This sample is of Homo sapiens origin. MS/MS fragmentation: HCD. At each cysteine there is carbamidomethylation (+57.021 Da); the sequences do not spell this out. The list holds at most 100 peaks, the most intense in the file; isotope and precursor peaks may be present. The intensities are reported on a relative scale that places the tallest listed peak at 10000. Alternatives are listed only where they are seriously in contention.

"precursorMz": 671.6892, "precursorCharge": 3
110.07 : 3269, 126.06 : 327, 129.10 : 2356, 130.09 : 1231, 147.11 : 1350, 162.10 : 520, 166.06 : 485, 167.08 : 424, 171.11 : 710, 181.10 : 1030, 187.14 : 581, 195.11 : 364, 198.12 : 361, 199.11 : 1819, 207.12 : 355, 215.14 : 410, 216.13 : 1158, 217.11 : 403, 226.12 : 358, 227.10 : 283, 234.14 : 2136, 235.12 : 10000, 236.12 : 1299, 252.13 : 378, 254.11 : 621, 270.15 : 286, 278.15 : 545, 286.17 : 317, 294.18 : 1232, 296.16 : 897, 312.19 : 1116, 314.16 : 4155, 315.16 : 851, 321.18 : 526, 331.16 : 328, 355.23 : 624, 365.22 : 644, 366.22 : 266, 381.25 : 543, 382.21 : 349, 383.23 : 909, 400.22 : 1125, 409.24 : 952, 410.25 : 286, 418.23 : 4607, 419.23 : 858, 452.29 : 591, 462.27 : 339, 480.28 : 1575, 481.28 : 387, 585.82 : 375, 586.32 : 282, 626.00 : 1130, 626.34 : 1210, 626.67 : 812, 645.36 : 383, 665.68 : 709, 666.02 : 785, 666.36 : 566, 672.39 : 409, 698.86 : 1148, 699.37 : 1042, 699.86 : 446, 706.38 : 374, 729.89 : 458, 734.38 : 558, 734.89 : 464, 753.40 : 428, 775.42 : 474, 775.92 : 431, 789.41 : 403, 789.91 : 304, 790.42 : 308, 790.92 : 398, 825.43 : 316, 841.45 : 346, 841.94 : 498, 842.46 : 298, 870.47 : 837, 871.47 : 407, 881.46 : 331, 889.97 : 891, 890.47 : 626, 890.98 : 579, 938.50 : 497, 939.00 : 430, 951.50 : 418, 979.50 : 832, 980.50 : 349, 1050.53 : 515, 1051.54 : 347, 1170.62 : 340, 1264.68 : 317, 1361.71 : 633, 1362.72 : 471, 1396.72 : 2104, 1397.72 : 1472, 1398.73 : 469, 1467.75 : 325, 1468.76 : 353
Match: HPPTIAPEGSRPQGGLPSSK [99%]
Modifications: none
Theoretical neutral mass: 2012.0439 Da
Bond coverage: 13 of 19
Protein: Probable helicase senataxin (SETX, Q7Z333)
Residues the ladder does not order: P7-E8, G9-R11, P12-Q13, G14-L16
What each peak is:
  110.07 imm. H
  129.10 y1-H2O
  130.09 y1-NH3
  147.11 y1
  171.11 internal GL
  181.10 internal PT-H2O
  187.14 internal TI-CO
  195.11 internal PP
  198.12 internal PQ-CO
  199.11 internal PT
  207.12 a2
  215.14 internal TI
  216.13 y2-H2O
  226.12 internal PQ
  227.10 internal PE
  234.14 y2
  235.12 b2
  236.12 b2+i
  278.15 internal PPT-H2O
  294.18 internal PTI-H2O
  296.16 internal PPT
  312.19 internal PTI
  314.16 b3-H2O
  315.16 b3-H2O+i
  321.18 y3
  383.23 internal PTIA
  400.22 y4-H2O
  409.24 internal PPTI
  410.25 internal PPTI+i
  418.23 y4
  419.23 y4+i
  480.28 internal PPTIA
  481.28 internal PPTIA+i
  585.82 y12^2
  586.32 y12^2+i
  626.00 y19^3
  626.34 y19^3+i
  626.67 y19^3+2i
  645.36 y7
  665.68 p-H2O^3
  666.02 p-H2O^3+i
  666.36 p-H2O^3+2i
  698.86 y14^2
  699.37 y14^2+i
  699.86 y14^2+2i
  734.38 y15^2
  734.89 y15^2+i
  789.41 b16-H2O^2
  789.91 b16-H2O^2+i
  790.42 b16-H2O^2+2i
  790.92 y16^2
  825.43 b8-H2O
  841.45 y17^2
  841.94 y17^2+i
  870.47 y9
  871.47 y9+i
  881.46 b18-H2O^2
  889.97 y18^2
  890.47 y18^2+i
  890.98 y18^2+2i
  938.50 y19^2
  939.00 y19^2+i
  1170.62 y12
  1396.72 y14
  1397.72 y14+i
  1398.73 y14+2i
  1467.75 y15
  1468.76 y15+i